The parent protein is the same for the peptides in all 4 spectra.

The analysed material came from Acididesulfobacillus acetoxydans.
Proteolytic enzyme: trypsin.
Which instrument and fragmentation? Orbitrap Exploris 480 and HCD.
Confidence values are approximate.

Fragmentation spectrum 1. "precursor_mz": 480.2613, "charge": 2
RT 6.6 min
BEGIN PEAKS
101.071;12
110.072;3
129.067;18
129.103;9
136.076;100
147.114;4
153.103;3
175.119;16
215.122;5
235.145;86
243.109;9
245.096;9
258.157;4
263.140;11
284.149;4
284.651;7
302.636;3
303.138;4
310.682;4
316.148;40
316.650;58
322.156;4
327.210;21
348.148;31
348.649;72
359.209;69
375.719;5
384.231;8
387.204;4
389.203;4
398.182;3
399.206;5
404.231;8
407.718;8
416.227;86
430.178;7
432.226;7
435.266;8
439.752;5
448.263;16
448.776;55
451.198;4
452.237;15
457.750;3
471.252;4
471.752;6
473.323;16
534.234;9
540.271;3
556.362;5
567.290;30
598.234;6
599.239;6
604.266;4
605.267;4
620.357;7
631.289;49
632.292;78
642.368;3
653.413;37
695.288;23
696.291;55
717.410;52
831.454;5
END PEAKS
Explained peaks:
* 175.119 = y1+ +R
* 473.323 = y4+ +GIK
* 620.357 = y5+ +M[+15.9949]
* 310.682 = y5++
* 717.410 = y6+ +P
* 359.209 = y6++
* 831.454 = y7+ +N
* 416.227 = y7++
* 129.067 = b2+ +GA
* 243.109 = b3+ +N
* 556.362 = y5-CH4SO+
* 653.413 = y6-CH4SO+
* 327.210 = y6-CH4SO++
* 384.231 = y7-CH4SO++
* 407.718 = y7-NH3++
* 101.071 = a2+
* 448.263 = precursor-CH4SO++
* 471.252 = precursor-H2O++
* 430.178 = internal ANPM[+15.9949]
Best candidate: GANPM[+15.9949]GIKR - 99%

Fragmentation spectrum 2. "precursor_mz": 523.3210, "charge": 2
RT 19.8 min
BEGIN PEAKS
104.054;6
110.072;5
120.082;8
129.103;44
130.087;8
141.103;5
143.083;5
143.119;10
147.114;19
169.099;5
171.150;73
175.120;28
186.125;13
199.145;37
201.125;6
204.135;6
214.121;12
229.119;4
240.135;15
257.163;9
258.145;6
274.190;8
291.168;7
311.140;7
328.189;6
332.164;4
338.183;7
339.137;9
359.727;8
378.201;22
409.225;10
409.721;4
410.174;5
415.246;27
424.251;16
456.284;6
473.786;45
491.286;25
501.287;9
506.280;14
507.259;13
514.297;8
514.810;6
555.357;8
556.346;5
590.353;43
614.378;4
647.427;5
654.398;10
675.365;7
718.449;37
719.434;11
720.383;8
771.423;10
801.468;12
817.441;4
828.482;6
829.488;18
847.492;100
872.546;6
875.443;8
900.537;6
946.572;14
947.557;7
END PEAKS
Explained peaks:
* 147.114 = y1+ +K
* 204.135 = y2+ +G
* 291.168 = y3+ +S
* 378.201 = y4+ +S
* 491.286 = y5+ +L
* 590.353 = y6+ +V
* 718.449 = y7+ +K
* 359.727 = y7++
* 847.492 = y8+ +E
* 424.251 = y8++
* 946.572 = y9+ +V
* 473.786 = y9++
* 199.145 = b2+ +VV
* 328.189 = b3+ +E
* 456.284 = b4+ +K
* 555.357 = b5+ +V
* 129.103 = y1-H2O+
* 130.087 = y1-NH3+
* 186.125 = y2-H2O+
* 829.488 = y8-H2O+
* 415.246 = y8-H2O++
* 171.150 = a2+
* 514.810 = precursor-NH3++
* 201.125 = internal LS
* 229.119 = internal VE
* 240.135 = internal EK-H2O
* 258.145 = internal EK
Best candidate: VVEKVLSSGK - 99%

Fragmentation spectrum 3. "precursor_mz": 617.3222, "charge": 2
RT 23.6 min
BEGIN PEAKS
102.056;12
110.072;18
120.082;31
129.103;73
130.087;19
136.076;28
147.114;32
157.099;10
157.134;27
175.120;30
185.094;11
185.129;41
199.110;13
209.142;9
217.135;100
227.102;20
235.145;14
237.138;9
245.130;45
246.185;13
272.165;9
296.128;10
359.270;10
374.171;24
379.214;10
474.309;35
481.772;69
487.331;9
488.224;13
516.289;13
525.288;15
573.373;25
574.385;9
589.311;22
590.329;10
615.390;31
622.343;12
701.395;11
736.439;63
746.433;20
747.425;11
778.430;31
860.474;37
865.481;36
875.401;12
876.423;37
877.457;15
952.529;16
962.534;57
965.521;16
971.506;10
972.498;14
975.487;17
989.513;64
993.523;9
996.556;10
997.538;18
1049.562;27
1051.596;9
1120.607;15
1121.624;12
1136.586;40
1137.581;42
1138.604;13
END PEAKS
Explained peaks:
* 147.114 = y1+ +K
* 246.185 = y2+ +V
* 359.270 = y3+ +L
* 487.331 = y4+ +Q
* 615.390 = y6+ +GA
* 746.433 = y7+ +M
* 860.474 = y8+ +N
* 989.513 = y9+ +E
* 1136.586 = y10+ +F
* 245.130 = b2+ +PF
* 374.171 = b3+ +E
* 488.224 = b4+ +N
* 129.103 = y1-H2O+
* 130.087 = y1-NH3+
* 971.506 = y9-H2O+
* 972.498 = y9-NH3+
* 217.135 = a2+
* 102.056 = immonium E
* 120.082 = immonium F
* 1137.581 = y10+ isotope
Best candidate: PFENMGAQLVK - 99%

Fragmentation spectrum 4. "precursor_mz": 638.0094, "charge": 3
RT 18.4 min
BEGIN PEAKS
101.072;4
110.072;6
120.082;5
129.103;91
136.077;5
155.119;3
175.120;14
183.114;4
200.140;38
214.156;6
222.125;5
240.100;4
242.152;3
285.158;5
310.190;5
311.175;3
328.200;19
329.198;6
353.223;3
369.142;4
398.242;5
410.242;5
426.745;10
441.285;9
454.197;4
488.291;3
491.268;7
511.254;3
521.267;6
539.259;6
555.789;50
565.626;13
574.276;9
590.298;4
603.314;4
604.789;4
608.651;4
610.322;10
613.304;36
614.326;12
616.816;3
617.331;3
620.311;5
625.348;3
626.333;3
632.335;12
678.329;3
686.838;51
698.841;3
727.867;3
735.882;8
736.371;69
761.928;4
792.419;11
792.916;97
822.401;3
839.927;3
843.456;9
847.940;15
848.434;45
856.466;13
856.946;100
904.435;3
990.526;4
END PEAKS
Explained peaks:
* 175.120 = y1+ +R
* 488.291 = y4+ +ALE
* 625.348 = y5+ +H
* 426.745 = y7++ +AR
* 491.268 = y8++ +E
* 555.789 = y9++ +E
* 613.304 = y10++ +N[+0.9840]
* 686.838 = y11++ +F
* 736.371 = y12++ +V
* 792.916 = y13++ +I
* 856.946 = y14++ +Q
* 200.140 = b2+ +AK
* 328.200 = b3+ +Q
* 441.285 = b4+ +I
* 604.789 = y10-NH3++
* 678.329 = y11-NH3++
* 847.940 = y14-H2O++
* 848.434 = y14-NH3++
* 183.114 = b2-NH3+
* 310.190 = b3-H2O+
* 311.175 = b3-NH3+
* 632.335 = precursor-NH3+++
* 214.156 = internal QI-CO
* 242.152 = internal QI
* 101.072 = immonium Q
* 110.072 = immonium H
* 120.082 = immonium F
Best candidate: AKQIVFN[+0.9840]EEARHALER - 99%

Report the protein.
Chaperonin GroEL (groEL, A0A8S0XW11).

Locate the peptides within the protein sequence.
AKQIVFNEEARHALER (2-17), PFENMGAQLVK (64-74), GANPMGIKR (109-117), VVEKVLSSGK (462-471).

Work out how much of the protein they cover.
A total of 46 of 546 residues (8%).